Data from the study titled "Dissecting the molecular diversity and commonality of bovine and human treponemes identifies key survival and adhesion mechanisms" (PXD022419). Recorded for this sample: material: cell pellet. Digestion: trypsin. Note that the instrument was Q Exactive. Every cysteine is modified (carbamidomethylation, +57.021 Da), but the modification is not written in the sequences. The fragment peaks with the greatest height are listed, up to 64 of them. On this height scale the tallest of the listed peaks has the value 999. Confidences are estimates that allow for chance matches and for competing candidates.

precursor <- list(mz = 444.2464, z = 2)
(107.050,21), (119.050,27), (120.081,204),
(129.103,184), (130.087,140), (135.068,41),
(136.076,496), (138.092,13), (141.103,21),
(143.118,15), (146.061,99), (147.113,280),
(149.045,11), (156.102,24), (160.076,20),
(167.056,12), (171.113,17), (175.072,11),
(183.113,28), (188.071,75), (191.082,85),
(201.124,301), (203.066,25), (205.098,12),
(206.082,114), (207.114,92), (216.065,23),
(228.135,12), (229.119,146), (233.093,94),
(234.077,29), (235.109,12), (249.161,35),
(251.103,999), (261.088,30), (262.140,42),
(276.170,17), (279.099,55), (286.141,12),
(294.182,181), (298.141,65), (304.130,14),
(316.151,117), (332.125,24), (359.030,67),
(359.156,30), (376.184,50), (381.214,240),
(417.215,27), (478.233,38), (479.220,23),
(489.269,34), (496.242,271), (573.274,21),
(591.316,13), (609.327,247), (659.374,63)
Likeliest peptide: DLGLLNDK
Match confidence: uncertain
Other candidates: DLGILNDK [uncertain]
Measured neutral mass: 886.478 Da
Fragment matches (best match):
a2	201.124
y1	147.113
b6-NH3	609.327
b4-H2O	381.214
y1-H2O	129.103
b2	229.119
y1-NH3	130.087
y6	659.374
y3	376.184
y2	262.140
y4	489.269
y3-NH3	359.156
b3	286.141